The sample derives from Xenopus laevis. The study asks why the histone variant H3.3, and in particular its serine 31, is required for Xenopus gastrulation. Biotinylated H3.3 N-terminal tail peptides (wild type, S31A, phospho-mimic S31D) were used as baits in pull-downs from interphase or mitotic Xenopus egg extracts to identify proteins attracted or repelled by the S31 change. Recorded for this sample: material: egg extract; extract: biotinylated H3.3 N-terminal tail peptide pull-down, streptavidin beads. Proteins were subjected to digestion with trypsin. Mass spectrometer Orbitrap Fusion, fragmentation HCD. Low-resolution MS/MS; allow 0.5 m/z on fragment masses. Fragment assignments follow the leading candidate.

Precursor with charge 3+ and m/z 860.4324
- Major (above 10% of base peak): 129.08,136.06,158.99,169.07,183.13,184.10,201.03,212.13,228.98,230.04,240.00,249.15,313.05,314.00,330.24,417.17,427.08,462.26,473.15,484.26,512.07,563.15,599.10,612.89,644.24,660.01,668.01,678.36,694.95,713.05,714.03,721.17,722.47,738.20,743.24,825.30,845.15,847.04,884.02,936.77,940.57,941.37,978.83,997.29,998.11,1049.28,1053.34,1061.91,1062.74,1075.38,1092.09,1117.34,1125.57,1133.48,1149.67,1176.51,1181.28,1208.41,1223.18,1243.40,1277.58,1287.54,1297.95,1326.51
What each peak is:
462.26 y4+
1049.28 y9+
1287.54 y11+ +HT
644.24 y11++
713.05 y12++ +H
884.02 y15++ +TQL
940.57 y16++ +L
997.29 y17++ +L
1061.91 y18++ +E
1125.57 y19++ +Q
1176.51 y20++ +T
228.98 b2+ +NN
330.24 b3+ +T
936.77 b16++
212.13 b2-NH3+
313.05 b3-NH3+
201.03 a2+
Sequence: NNTQELLTQLHHTIDLMDSVTR
Confidence: firm
Mods: none; Mass error: -2.2 ppm; Bonds covered: 11 of 21; Source protein: Perilipin (plin3.S, Q6DE12); Species: Xenopus laevis; Stretches of unproven order: T8-L10, H12-T13, I14-L16, M17-D18, S19-R22